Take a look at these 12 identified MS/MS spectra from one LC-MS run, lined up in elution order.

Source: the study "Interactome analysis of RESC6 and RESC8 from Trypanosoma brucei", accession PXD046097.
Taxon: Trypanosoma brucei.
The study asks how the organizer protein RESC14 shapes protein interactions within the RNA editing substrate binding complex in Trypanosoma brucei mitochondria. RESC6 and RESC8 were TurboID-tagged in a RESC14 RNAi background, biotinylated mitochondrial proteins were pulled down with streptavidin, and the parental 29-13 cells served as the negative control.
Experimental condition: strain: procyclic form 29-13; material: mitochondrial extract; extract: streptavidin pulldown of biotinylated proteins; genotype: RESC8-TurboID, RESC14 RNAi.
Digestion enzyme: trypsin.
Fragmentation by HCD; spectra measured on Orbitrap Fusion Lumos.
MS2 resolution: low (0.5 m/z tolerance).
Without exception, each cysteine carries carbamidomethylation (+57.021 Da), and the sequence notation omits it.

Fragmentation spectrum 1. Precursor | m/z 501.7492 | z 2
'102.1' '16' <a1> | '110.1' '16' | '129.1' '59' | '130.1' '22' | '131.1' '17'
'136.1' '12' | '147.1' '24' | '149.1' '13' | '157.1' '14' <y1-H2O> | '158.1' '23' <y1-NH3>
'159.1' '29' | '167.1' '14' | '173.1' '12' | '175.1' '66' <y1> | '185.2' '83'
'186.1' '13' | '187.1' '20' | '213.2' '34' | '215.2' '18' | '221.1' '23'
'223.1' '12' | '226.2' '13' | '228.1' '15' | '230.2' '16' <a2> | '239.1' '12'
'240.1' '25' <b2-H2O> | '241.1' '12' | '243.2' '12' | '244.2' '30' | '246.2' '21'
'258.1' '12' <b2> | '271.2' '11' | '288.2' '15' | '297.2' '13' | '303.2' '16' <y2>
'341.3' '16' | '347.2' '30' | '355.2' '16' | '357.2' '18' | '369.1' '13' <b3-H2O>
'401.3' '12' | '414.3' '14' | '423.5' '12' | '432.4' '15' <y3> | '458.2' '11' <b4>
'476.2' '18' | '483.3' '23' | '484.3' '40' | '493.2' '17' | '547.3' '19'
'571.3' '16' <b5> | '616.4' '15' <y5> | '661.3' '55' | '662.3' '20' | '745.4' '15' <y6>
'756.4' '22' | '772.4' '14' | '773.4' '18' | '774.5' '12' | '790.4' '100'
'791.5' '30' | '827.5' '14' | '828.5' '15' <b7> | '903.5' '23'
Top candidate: EQEALEQR, 0.99
PTMs: none | Calculated monoisotopic mass: 1001.4778 Da | Share of listed intensity explained: 20% | Stretches of unproven order: E1-Q2

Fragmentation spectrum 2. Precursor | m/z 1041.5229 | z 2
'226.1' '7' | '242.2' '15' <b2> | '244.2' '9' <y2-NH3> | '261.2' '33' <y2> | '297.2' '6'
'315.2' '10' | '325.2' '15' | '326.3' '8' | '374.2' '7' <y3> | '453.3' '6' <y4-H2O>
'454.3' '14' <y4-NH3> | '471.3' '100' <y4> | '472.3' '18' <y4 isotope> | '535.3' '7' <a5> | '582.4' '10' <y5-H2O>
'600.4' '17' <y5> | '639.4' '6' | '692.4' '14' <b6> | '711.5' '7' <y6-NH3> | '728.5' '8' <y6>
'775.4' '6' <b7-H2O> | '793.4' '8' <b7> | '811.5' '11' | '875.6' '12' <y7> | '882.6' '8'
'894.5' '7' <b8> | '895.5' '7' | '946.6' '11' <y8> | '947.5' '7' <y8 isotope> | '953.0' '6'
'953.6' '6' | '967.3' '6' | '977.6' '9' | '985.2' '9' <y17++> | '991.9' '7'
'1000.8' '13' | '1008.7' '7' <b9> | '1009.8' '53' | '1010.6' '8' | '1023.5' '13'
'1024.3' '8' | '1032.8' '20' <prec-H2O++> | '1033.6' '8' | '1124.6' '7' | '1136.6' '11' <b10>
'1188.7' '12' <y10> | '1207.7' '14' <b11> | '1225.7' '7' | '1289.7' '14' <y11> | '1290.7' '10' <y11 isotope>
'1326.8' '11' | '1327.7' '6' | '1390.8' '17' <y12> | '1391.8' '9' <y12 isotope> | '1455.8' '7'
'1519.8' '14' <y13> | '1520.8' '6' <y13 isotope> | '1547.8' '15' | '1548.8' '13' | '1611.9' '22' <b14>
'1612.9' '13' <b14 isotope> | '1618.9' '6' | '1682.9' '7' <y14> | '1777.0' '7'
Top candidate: LKGTYETTNQAM[Oxidation]QEPLNK, 0.99
PTMs: oxidation on M12 | Calculated monoisotopic mass: 2081.0099 Da | Share of listed intensity explained: 63% | Stretches of unproven order: G3-T4, N17-K18

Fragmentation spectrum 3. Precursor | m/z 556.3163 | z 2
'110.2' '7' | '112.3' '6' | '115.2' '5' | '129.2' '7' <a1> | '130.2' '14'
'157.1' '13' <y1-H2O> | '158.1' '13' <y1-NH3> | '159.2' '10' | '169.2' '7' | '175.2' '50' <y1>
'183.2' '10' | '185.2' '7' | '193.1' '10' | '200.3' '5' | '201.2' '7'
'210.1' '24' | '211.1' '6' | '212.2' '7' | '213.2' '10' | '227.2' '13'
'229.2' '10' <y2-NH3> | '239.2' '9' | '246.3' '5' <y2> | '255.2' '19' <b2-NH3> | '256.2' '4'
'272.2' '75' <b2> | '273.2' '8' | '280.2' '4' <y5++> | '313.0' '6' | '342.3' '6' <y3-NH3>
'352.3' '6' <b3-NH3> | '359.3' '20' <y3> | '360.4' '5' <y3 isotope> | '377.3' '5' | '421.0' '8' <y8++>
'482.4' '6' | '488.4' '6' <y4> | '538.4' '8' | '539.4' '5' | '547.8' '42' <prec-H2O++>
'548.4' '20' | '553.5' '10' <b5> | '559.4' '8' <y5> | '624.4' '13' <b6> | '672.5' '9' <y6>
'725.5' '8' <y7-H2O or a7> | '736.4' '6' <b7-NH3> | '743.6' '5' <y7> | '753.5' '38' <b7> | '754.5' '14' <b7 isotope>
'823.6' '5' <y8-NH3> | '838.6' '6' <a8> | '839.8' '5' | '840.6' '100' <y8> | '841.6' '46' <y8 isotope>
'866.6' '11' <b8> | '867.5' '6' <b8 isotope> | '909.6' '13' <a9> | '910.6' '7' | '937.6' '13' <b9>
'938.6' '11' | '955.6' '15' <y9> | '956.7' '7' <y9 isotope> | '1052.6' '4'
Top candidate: RDPALAELAR, 0.99
PTMs: none | Calculated monoisotopic mass: 1110.6146 Da | Share of listed intensity explained: 71% | Stretches of unproven order: none

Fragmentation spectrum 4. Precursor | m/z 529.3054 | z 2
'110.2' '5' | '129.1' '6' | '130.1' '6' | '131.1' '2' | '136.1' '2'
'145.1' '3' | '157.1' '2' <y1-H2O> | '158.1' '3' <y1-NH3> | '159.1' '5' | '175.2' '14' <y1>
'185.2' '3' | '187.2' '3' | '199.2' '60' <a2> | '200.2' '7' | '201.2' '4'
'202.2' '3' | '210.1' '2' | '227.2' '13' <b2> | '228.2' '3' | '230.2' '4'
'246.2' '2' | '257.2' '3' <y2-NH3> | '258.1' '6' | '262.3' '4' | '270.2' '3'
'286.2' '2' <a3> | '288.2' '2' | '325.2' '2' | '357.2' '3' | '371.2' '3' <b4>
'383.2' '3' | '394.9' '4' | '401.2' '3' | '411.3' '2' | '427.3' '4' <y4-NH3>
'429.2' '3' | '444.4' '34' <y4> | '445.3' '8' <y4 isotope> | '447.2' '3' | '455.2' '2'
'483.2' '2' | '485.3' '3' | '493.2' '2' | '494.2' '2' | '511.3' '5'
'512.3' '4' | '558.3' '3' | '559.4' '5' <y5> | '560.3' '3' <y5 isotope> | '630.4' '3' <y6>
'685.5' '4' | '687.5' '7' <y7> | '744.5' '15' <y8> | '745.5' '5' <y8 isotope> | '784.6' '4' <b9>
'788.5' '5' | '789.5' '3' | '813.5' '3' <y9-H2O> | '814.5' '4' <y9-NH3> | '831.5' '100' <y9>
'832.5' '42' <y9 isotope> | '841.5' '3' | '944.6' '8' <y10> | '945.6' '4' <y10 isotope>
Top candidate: IISGGADGLVR, 0.99
PTMs: none | Calculated monoisotopic mass: 1056.5928 Da | Share of listed intensity explained: 72% | Stretches of unproven order: G8-L9

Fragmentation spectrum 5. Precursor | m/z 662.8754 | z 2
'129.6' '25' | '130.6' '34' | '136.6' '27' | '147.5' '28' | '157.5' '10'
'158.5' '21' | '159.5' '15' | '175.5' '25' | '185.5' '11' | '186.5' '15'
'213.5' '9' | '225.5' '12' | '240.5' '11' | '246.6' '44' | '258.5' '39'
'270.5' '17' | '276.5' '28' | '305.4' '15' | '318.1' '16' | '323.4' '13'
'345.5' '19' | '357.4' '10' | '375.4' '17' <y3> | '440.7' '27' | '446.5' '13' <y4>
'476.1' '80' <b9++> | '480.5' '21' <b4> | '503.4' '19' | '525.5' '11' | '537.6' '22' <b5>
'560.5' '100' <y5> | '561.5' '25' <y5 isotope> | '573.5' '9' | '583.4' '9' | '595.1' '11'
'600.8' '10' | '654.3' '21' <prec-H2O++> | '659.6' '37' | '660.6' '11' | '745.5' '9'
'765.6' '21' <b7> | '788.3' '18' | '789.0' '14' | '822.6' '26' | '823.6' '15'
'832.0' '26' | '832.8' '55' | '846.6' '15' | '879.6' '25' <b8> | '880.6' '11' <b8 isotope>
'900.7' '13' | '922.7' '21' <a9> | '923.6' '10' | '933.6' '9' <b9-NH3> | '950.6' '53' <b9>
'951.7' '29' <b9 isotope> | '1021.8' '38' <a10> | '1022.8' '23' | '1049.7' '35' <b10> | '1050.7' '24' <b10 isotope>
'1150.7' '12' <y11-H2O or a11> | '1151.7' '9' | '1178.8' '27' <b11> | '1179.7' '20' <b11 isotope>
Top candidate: RLPIGPMNAVEK, 0.99
PTMs: none | Calculated monoisotopic mass: 1323.7333 Da | Share of listed intensity explained: 43% | Stretches of unproven order: R1-I4, P6-M7

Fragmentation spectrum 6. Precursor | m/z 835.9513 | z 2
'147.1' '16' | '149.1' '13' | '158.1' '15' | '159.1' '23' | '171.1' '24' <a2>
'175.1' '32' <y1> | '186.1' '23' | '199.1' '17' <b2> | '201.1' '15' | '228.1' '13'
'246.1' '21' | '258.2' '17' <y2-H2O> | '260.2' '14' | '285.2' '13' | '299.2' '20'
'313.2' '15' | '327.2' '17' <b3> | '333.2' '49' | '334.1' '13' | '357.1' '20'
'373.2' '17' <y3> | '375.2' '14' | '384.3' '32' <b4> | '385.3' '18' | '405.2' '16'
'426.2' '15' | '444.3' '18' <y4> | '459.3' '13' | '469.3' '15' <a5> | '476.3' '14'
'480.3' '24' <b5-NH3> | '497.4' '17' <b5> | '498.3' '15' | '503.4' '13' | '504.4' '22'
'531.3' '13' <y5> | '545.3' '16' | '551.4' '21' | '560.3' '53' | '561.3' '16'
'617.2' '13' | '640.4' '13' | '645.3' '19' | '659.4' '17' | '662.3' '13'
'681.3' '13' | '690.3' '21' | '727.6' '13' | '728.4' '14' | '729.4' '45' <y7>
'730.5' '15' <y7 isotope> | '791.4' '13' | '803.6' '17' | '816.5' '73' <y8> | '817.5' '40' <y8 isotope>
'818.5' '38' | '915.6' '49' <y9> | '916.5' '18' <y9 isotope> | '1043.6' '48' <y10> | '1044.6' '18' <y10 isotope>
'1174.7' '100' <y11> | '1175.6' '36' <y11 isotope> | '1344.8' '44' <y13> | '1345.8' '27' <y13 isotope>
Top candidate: VVQGIMQVSPTSAPTR, 0.99
PTMs: none | Calculated monoisotopic mass: 1669.8821 Da | Share of listed intensity explained: 51% | Stretches of unproven order: P10-T11, P14-T15

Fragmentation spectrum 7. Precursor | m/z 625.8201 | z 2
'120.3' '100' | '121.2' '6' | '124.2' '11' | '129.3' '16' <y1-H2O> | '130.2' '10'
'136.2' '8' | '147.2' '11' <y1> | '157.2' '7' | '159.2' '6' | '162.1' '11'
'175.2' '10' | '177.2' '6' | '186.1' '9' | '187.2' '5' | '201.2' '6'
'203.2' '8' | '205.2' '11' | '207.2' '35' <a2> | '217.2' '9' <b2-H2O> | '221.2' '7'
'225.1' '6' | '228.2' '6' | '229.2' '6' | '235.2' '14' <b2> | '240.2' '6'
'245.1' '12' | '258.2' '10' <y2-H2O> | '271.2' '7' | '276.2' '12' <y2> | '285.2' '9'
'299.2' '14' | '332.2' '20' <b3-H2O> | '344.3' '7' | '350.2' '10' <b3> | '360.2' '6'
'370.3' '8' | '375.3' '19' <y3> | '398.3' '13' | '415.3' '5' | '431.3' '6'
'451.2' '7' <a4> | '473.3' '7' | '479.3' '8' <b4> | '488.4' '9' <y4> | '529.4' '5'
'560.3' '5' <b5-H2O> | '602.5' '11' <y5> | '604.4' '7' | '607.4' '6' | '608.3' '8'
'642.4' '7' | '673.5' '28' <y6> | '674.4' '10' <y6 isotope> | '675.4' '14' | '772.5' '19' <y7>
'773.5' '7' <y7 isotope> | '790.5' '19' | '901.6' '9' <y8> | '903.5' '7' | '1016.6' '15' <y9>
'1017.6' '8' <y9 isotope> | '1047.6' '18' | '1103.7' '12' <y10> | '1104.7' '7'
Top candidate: FSDEVANIVEK, 0.99
PTMs: none | Calculated monoisotopic mass: 1249.6190 Da | Share of listed intensity explained: 41% | Stretches of unproven order: none

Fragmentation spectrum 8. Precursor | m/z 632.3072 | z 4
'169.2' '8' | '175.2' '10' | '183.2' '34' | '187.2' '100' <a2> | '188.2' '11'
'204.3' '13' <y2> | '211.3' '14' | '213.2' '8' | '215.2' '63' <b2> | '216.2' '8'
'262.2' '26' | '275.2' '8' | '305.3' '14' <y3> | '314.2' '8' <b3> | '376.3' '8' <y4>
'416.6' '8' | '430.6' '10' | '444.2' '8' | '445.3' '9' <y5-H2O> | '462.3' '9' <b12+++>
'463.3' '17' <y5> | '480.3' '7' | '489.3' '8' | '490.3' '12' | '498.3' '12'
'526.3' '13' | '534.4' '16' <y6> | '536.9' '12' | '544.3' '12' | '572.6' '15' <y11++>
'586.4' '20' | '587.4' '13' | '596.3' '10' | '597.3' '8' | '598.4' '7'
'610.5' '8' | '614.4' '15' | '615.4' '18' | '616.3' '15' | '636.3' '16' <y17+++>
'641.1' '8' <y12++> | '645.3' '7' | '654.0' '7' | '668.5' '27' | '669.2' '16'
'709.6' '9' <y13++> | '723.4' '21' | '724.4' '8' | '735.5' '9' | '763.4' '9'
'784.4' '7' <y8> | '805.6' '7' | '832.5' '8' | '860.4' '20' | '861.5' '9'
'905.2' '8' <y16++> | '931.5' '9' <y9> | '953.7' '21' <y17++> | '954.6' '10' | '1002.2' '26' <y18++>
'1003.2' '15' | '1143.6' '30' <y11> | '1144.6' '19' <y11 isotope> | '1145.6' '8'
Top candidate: DVVPLPPFEDHHPDFSYASATGK, 0.99
PTMs: none | Calculated monoisotopic mass: 2525.1863 Da | Share of listed intensity explained: 45% | Stretches of unproven order: D1-V2, P4-L5, F8-D10, P13-D14, S16-Y17, G22-K23

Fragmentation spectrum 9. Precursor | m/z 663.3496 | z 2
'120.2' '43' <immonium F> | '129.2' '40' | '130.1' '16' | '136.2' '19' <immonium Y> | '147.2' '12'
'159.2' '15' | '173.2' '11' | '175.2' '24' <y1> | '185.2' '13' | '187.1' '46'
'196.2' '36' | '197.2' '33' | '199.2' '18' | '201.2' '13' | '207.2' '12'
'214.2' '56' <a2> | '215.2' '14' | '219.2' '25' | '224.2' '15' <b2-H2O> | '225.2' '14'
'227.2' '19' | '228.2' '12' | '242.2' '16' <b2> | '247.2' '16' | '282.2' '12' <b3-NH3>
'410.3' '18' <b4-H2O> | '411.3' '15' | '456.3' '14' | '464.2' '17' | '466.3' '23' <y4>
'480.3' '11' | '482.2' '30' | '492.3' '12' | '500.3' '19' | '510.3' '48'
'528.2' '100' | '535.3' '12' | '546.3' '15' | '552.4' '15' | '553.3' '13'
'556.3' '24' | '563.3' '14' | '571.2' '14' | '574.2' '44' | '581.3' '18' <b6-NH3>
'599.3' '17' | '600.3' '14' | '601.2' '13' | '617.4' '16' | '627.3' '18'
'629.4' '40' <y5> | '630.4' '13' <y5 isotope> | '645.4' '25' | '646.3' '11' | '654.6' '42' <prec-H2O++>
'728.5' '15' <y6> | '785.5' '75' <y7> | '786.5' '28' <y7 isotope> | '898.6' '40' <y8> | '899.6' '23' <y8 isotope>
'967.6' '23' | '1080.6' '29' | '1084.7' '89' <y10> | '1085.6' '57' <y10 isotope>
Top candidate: QIGELGVYFGSR, 0.99
PTMs: none | Calculated monoisotopic mass: 1324.6776 Da | Share of listed intensity explained: 41% | Stretches of unproven order: Q1-I2, G3-E4, F9-S11

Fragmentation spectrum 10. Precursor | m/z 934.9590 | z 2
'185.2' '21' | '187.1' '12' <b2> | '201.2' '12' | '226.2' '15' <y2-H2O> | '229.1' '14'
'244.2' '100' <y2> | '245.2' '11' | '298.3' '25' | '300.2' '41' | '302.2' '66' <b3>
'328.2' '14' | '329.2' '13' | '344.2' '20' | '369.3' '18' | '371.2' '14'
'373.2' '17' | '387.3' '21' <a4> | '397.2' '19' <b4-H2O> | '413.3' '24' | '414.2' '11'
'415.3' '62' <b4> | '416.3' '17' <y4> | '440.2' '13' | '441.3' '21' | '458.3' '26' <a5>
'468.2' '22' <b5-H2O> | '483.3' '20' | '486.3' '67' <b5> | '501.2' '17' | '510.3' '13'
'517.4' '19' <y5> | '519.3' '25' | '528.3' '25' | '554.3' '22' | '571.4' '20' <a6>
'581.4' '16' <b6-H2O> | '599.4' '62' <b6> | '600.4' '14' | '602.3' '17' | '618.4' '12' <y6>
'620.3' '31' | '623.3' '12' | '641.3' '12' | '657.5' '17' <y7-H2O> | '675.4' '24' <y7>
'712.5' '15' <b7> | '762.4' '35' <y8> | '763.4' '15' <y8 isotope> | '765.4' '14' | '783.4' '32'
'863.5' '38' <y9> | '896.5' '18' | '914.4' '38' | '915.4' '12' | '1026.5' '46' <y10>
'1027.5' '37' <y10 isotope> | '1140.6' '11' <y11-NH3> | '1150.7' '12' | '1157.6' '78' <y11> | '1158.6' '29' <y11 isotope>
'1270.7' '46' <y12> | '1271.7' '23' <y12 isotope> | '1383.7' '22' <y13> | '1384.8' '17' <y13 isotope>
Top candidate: ADDLALIMYTSGTTGDPK, 0.99
PTMs: none | Calculated monoisotopic mass: 1867.8873 Da | Share of listed intensity explained: 62% | Stretches of unproven order: A1-D2, G15-D16, P17-K18

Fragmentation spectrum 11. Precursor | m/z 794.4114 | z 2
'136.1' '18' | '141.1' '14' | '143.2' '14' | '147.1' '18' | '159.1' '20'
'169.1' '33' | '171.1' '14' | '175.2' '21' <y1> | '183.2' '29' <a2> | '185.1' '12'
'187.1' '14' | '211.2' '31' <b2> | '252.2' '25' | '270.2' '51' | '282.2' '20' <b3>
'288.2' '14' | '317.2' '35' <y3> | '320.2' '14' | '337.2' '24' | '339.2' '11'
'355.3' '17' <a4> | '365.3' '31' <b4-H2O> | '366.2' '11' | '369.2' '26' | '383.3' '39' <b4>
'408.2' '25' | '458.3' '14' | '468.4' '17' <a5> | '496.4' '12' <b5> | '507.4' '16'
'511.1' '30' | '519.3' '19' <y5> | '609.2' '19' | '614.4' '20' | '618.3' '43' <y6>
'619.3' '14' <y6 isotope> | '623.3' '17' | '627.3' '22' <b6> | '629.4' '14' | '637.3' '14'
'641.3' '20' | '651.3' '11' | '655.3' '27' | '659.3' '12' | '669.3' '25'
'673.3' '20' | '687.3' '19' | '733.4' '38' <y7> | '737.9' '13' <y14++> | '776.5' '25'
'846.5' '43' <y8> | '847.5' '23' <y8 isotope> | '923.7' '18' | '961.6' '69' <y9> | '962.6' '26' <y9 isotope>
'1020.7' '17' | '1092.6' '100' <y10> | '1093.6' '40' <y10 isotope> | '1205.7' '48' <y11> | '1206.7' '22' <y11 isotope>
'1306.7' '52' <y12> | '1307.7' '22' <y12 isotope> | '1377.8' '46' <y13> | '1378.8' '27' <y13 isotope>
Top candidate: LPATLMDLDVSDAAR, 0.99
PTMs: none | Calculated monoisotopic mass: 1586.7974 Da | Share of listed intensity explained: 57% | Stretches of unproven order: S11-D12

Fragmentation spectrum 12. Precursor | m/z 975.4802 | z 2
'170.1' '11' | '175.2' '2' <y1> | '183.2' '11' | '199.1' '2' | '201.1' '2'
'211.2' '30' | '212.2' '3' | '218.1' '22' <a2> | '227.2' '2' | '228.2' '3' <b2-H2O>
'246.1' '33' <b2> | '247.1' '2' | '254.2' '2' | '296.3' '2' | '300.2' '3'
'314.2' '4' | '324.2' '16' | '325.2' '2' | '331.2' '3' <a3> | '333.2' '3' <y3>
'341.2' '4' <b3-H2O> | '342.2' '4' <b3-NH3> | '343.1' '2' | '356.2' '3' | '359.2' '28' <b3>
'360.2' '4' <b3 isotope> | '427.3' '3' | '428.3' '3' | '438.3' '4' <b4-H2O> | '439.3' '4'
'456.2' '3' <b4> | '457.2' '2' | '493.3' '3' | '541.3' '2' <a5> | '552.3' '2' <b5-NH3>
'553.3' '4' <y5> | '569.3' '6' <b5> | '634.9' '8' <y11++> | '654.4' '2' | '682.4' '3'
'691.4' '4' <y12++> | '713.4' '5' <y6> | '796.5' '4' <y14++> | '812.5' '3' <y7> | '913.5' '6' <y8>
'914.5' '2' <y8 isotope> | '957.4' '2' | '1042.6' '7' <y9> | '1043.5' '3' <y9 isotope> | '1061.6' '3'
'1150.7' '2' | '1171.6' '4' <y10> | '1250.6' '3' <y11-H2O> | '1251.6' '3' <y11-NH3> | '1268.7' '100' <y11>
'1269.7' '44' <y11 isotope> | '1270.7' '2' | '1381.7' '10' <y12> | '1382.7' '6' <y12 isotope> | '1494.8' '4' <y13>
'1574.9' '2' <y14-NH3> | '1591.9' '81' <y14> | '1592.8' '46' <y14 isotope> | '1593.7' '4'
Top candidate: NMIPLLPEETVCGYASR, 0.99
PTMs: only the fixed ones | Calculated monoisotopic mass: 1948.9387 Da | Share of listed intensity explained: 78% | Stretches of unproven order: N1-M2, G13-Y14, A15-S16